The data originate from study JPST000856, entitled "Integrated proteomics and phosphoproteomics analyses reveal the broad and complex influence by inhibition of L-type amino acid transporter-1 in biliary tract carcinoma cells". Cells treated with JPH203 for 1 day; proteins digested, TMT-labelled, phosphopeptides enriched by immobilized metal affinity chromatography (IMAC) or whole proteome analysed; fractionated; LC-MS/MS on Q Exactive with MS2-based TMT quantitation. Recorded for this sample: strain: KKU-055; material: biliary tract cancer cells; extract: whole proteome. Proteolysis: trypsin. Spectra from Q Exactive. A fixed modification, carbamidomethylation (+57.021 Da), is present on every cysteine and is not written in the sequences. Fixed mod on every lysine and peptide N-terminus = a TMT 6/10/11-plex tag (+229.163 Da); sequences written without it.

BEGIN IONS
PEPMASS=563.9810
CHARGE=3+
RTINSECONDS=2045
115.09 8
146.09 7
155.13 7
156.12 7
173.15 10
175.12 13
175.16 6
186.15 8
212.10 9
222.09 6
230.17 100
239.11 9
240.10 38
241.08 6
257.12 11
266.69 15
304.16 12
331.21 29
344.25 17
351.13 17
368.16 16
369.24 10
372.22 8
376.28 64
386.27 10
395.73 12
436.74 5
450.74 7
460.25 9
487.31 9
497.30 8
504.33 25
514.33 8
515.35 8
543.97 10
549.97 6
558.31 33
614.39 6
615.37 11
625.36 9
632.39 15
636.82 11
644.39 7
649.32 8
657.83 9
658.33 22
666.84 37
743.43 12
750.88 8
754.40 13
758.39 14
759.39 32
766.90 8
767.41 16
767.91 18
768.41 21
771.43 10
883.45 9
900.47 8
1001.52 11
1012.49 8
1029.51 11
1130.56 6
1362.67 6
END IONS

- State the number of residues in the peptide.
  9 residues in total.

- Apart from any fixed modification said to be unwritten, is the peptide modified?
  None to report.

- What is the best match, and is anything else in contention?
  RQQEEEERK (99%)

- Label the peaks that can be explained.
  * 230.17 = cleaved tag
* 266.69 = y2^2
* 331.21 = y3^2
* 376.28 = y1
* 386.27 = b1
* 395.73 = y4^2
* 450.74 = b5^2
* 460.25 = y5^2
* 497.30 = b2-NH3
* 514.33 = b2
* 515.35 = y2-NH3
* 558.31 = precursor-NH3^3
* 614.39 = a3
* 625.36 = b3-NH3
* 644.39 = y3-NH3
* 649.32 = b8-NH3^2
* 657.83 = b8^2
* 743.43 = a4
* 754.40 = b4-NH3
* 771.43 = b4
* 883.45 = b5-NH3
* 900.47 = b5
* 1001.52 = a6
* 1012.49 = b6-NH3
* 1029.51 = b6

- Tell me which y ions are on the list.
  y1, y2, y3, y4 and y5.

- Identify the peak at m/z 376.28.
  The peak at m/z 376.28 belongs to y1, i.e. the last residue (K), charge 1+.

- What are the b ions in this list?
  b1, b2, b4, b5, b6 and b8.

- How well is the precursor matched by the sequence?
  Error in ppm: 0.0 (calculated m/z 563.9810).